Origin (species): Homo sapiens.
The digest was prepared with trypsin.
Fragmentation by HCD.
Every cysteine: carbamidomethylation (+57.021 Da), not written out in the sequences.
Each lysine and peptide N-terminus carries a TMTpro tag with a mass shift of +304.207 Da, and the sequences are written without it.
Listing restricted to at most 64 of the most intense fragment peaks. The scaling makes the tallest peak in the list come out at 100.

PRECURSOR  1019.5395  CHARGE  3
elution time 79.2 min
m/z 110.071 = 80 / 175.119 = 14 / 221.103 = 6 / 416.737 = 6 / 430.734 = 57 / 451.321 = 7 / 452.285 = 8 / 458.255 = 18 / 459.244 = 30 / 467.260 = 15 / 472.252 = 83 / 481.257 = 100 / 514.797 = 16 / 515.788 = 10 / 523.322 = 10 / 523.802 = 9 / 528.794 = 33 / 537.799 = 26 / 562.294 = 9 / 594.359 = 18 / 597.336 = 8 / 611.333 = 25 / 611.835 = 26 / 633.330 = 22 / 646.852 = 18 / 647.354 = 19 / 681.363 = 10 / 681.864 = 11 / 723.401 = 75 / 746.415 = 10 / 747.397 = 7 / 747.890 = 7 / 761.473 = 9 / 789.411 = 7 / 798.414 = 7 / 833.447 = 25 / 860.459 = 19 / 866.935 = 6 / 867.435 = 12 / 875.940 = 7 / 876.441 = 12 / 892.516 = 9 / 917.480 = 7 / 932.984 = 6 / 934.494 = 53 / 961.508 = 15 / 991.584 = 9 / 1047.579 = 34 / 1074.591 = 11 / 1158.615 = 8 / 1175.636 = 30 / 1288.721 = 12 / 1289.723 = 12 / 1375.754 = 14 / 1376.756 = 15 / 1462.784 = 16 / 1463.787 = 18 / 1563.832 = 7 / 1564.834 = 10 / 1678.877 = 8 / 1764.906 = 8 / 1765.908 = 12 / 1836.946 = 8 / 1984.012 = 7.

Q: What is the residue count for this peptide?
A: Peptide length = 26 residues.

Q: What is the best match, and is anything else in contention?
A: {"FAAEHTIFASNTSSLQITSIANATTR": 0.99}

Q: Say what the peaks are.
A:
* 481.257 = b6^2+
* 472.252 = b6-H2O^2+
* 110.071 = imm. H
* 723.401 = b4
* 430.734 = b5^2+
* 934.494 = y9
* 1047.579 = y10
* 528.794 = b7-H2O^2+
* 1175.636 = y11
* 611.835 = b8^2+ isotope
* 537.799 = b7^2+
* 611.333 = b8^2+
* 833.447 = y8
* 633.330 = y6
* 860.459 = b5
* 647.354 = b9^2+ isotope
* 646.852 = b9^2+
* 1463.787 = y14 isotope
* 594.359 = b3
* 1462.784 = y14
* 961.508 = b6
* 1376.756 = y13 isotope
* 1375.754 = y13
* 175.119 = y1
* 1765.908 = y17 isotope
* 1289.723 = y12 isotope
* 876.441 = b14-H2O^2+ isotope
* 1288.721 = y12
* 681.864 = b10-H2O^2+ isotope
* 1074.591 = b7
* 681.363 = b10-H2O^2+
* 1564.834 = y15 isotope
* 746.415 = y7
* 523.322 = b2
* 562.294 = y5
* 452.285 = b1
* 1158.615 = y11-NH3
* 1764.906 = y17
* 1563.832 = y15
* 875.940 = b14-H2O^2+